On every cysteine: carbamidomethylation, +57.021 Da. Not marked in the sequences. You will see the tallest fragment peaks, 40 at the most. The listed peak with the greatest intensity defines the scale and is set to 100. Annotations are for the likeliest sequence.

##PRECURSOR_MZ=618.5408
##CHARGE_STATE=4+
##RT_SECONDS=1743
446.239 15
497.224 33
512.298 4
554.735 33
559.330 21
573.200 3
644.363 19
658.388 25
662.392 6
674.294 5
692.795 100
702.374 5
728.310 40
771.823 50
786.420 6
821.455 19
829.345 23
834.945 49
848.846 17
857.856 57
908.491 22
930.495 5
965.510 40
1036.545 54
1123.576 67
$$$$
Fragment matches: 497.224 = y7(2+); 554.735 = y8(2+); 692.795 = y10(2+); 728.310 = y11(2+); 771.823 = y12(2+); 829.345 = y13(2+); 857.856 = y14(2+); 644.363 = b6; 848.846 = y14-H2O(2+)
Peptide call: SKVISELGDSAFEDQCGR[+28.0313]CER
ID confidence: very low
Alternative assignments: none
Observed mass: 2470.134 Da

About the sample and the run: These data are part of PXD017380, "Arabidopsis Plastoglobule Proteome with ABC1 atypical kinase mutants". The sample is from Arabidopsis thaliana. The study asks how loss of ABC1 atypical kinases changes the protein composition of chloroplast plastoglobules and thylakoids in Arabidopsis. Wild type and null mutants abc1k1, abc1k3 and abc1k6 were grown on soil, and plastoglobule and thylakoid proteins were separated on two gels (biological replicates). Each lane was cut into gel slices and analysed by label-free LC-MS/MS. Experimental condition: strain: Col-0; time: 2.5 weeks growth; medium: soil, 16 hour photoperiod. Proteins were proteolysed with trypsin. MS used: Q Exactive.